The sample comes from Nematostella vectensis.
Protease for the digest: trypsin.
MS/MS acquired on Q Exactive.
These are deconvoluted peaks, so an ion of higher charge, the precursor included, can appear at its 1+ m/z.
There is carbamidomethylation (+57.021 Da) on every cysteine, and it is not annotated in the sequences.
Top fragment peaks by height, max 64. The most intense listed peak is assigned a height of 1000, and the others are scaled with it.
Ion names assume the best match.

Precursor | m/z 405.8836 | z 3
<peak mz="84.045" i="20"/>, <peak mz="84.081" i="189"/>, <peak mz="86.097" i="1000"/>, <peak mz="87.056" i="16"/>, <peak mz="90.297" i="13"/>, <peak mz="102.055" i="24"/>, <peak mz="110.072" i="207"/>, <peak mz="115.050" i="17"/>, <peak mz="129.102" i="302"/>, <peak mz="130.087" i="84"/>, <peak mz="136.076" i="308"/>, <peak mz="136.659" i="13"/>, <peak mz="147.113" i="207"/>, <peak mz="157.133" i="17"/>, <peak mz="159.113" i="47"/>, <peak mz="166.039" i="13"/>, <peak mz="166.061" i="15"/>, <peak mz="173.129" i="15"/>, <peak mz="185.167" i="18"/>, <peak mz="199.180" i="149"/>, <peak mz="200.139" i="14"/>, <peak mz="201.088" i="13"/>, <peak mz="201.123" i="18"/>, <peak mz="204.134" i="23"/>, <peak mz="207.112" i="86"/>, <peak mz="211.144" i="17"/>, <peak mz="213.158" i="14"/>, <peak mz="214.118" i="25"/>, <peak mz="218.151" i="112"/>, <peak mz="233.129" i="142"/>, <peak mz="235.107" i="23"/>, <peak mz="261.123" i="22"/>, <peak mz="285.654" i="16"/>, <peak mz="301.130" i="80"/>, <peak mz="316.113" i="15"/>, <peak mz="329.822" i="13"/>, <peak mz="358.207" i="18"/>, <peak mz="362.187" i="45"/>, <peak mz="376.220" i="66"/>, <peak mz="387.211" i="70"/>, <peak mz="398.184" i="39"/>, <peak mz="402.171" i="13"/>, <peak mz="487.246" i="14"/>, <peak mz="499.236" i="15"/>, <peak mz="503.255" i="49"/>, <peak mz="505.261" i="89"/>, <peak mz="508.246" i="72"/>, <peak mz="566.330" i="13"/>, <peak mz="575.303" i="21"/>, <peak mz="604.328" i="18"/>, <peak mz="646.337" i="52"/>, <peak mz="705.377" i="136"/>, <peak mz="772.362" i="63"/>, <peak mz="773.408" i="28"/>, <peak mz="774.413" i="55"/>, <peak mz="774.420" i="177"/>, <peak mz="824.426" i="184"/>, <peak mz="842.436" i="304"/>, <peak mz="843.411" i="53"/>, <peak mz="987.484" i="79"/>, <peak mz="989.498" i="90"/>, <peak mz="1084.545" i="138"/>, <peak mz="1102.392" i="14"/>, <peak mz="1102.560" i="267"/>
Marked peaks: 84.05 -> Imm-E-H2O, 84.08 -> Imm-K-NH3, 86.10 -> Imm-L/I, 102.06 -> Imm-E, 110.07 -> Imm-H, 129.10 -> y1-H2O, 130.09 -> y1-NH3, 136.08 -> Imm-Y, 147.11 -> y1, 200.14 -> y2-H2O, 201.12 -> y2-NH3, 211.14 -> b2, 218.15 -> y2, 233.13 -> int PY-CO, 261.12 -> int PY, 301.13 -> int YH, 358.21 -> y4-H2O, 376.22 -> y4, 398.18 -> int PYH, 487.25 -> y5-H2O, 503.26 -> y9²⁺, 505.26 -> y5, 604.33 -> y6, 705.38 -> y7, 824.43 -> y8-H2O, 842.44 -> y8, 987.48 -> y9-H2O, 1084.55 -> y10-H2O, 1102.56 -> y10
Best match: LPYHTVEGTAK
Confidence: 0.99
Formula: C55H86N14O17; From protein: Calx-beta domain-containing protein (NEMVEDRAFT_v1g239709, A7RP49); Organism: Nematostella vectensis